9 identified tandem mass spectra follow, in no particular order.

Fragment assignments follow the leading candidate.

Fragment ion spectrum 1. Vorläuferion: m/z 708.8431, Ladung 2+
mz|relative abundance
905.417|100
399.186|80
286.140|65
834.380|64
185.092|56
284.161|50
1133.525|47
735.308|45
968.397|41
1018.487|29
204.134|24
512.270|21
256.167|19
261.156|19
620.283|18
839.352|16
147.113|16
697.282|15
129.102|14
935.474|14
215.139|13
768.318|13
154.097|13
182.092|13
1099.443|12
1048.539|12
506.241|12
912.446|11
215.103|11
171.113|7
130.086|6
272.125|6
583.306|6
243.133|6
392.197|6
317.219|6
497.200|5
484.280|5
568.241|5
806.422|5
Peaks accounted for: y1 +K at 147.113; y2 +N at 261.156; y3 +M at 392.197; y4 +N at 506.241; y5 +N at 620.283; y6 +D at 735.308; y7 +V at 834.380; y8 +A at 905.417; y10 +DI at 1133.525; b2 +(+42.01)-AA at 185.092; b3 +V at 284.161; b4 +D at 399.186; b5 +I at 512.270; b6 +A at 583.306; y1-H2O at 129.102; y1-NH3 at 130.086; a3 at 256.167; a5 at 484.280; internal AV at 171.113; internal VD at 215.103; internal AVD at 286.140
Proposed peptide: (+42.01)-AAVDIAVDNNMNK (confident)
Protein match: Very long-chain fatty acid transport protein (LOC113501233, A0A7E5WBP1); Organism: Trichoplusia ni

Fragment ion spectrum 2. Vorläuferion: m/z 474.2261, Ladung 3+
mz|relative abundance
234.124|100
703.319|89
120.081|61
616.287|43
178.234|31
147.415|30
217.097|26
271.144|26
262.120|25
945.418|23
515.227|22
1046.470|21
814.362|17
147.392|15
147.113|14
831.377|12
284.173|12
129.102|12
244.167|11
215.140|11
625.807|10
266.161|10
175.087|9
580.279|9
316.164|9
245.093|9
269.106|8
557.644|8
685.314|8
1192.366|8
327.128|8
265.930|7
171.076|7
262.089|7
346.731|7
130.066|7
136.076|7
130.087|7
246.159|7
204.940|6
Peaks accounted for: y1 +K at 147.113; y2 +H at 284.173; y5 +SNM at 616.287; y6 +S at 703.319; y7 +Q at 831.377; y8 +N at 945.418; y9 +T at 1046.470; y10^2 +L at 580.279; b2 +NF at 262.120; y1-H2O at 129.102; y1-NH3 at 130.087; y2-H2O at 266.161; y6-H2O at 685.314; y7-NH3 at 814.362; y9-NH3^2 at 515.227; b2-NH3 at 245.093; a2 at 234.124; internal LT at 215.140; internal MH at 269.106; imm(F) at 120.081
Proposed peptide: NFLTNQSSNMHK (confident)
Protein match: Nuclear RNA export factor 2-like (LOC113499526, A0A7E5W5D0); Organism: Trichoplusia ni

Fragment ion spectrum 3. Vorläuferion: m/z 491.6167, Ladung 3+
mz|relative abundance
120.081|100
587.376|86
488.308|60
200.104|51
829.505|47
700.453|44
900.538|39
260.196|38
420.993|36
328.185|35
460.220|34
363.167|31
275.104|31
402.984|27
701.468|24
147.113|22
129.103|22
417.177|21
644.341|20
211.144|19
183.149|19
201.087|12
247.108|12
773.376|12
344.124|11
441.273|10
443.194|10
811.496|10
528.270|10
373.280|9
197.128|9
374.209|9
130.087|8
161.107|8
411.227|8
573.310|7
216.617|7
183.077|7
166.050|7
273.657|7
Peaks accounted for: y1 +K at 147.113; y2 +L at 260.196; y3 +I at 373.280; y4 +D at 488.308; y5 +V at 587.376; y6 +L at 700.453; y7 +E at 829.505; y8 +A at 900.538; b2 +AQ at 200.104; b3 +Y at 363.167; b4 +P at 460.220; b5 +I at 573.310; b6 +A at 644.341; b7 +E at 773.376; y1-H2O at 129.103; y1-NH3 at 130.087; y7-H2O at 811.496; b2-NH3 at 183.077; b4-NH3 at 443.194; internal PI-CO at 183.149; internal AE at 201.087; internal PI at 211.144; internal LVD at 328.185; internal YPI at 374.209; internal PIAE at 411.227; internal LVDI at 441.273
Proposed peptide: AQYPIAELVDILK (confident)

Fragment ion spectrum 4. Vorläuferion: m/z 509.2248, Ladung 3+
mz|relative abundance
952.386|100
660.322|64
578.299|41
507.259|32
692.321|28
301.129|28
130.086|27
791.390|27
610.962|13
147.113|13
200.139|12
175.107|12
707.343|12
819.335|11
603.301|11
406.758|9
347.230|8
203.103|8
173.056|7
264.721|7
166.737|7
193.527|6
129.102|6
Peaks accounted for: y1 +K at 147.113; y3 +SL at 347.230; y4 +C(+57.02) at 507.259; y5 +A at 578.299; y6 +E at 707.343; b2 +YH at 301.129; b8 at 819.335; y1-H2O at 129.102; y1-NH3 at 130.086
Proposed peptide: YHTSASGDEAC(+57.02)SLK (probable)

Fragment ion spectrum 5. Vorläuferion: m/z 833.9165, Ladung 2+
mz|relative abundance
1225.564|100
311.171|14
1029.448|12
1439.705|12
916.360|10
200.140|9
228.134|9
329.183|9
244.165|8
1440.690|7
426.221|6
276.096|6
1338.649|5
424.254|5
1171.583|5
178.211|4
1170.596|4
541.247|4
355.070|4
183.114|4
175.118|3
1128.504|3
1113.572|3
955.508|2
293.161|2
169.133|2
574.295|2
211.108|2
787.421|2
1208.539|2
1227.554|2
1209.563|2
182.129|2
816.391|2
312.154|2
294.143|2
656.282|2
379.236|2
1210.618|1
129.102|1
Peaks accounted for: y1 +R at 175.118; y3 +NH at 426.221; y4 +D at 541.247; y5 +D at 656.282; y7 +ME at 916.360; y8 +L at 1029.448; y9 +V at 1128.504; y10 +P at 1225.564; y11 +L at 1338.649; y12 +T at 1439.705; b2 +QV at 228.134; b3 +T at 329.183; y10-NH3 at 1208.539; b2-NH3 at 211.108; b3-H2O at 311.171; b3-NH3 at 312.154; b4-H2O at 424.254; a2 at 200.140
Proposed peptide: QVTLPVLMEDDNHR (confident)

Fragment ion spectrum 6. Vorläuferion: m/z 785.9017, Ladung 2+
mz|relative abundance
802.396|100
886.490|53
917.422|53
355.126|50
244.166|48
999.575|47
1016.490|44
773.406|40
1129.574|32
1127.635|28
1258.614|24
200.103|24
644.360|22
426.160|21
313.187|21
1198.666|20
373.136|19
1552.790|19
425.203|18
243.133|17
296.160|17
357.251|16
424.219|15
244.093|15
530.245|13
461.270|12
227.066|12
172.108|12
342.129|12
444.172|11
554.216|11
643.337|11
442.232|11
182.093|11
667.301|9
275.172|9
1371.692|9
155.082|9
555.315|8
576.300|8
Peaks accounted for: y2 +PK at 244.166; y3 +L at 357.251; y6 +SAE at 644.360; y7 +E at 773.406; y8 +I at 886.490; y9 +L at 999.575; y10 +Q at 1127.635; y11 +A at 1198.666; b3 +EDQ at 373.136; b4 +A at 444.172; y10-H2O^2 at 555.315; b2-H2O at 227.066; b3-H2O at 355.126; b4-H2O at 426.160; b5-H2O at 554.216; b6-H2O at 667.301; internal QA-CO at 172.108; internal QA at 200.103; internal IE at 243.133; internal DQ at 244.093; internal AQL at 313.187
Proposed peptide: EDQAQLIESAELPK (confident)
Protein match: 28S ribosomal protein S7, mitochondrial (LOC113492151, A0A7E5VAI8); Organism: Trichoplusia ni

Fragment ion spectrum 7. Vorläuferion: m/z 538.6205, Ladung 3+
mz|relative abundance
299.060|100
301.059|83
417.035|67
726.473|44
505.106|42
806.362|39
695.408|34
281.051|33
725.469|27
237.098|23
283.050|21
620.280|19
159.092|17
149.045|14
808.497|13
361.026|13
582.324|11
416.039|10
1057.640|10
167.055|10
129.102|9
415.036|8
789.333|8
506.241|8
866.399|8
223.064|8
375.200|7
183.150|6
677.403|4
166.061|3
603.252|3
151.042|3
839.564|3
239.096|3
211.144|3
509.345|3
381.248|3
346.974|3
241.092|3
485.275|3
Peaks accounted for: y3 +NNK at 375.200; y4 +M at 506.241; y5 +N at 620.280; y6 +W at 806.362; b6 at 582.324; b7 +I at 695.408; b8 +I at 808.497; y1-H2O at 129.102; y5-NH3 at 603.252; y6-NH3 at 789.333; b7-H2O at 677.403; internal PIGI at 381.248; imm(W) at 159.092
Proposed peptide: GEKPIGIIWNMNNK (probable)

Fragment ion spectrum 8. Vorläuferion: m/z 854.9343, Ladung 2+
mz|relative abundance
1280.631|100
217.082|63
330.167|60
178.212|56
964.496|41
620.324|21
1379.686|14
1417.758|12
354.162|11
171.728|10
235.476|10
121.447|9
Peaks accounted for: y6 at 620.324; y10 at 964.496; y13 +STQ at 1280.631; y14 +V at 1379.686; b2 +SE at 217.082; b3 +L at 330.167
Proposed peptide: SELVSTQGSSIESGSIK (probable)
Protein match: Uncharacterized protein LOC113492314 (LOC113492314, A0A7E5VBB2); Organism: Trichoplusia ni

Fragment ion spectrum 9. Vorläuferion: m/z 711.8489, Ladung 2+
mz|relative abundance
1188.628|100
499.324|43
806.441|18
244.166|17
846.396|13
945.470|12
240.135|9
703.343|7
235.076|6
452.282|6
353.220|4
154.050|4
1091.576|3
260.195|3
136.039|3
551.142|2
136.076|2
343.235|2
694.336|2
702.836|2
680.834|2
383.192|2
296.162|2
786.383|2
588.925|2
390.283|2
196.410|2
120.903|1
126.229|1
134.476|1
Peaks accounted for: y2 +PK at 244.166; y3 +V at 343.235; y8 at 806.441; y11 +PTS at 1091.576; y12 +P at 1188.628; b2 +SM(+15.99) at 235.076; prec-NH3^2 at 703.343; internal PPT at 296.162; internal PPTS at 383.192
Proposed peptide: SM(+15.99)PPTSPPPGDVPK (probable)
Protein match: LIM domain and actin-binding protein 1 isoform X1 (LOC113496135, A0A7E5VRU4); Organism: Trichoplusia ni

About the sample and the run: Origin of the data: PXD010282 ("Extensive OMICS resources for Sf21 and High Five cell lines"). The study's record names Spodoptera frugiperda and Trichoplusia ni. Proteins were proteolysed with trypsin. The software merged each recognised isotope cluster into one peak at charge 1.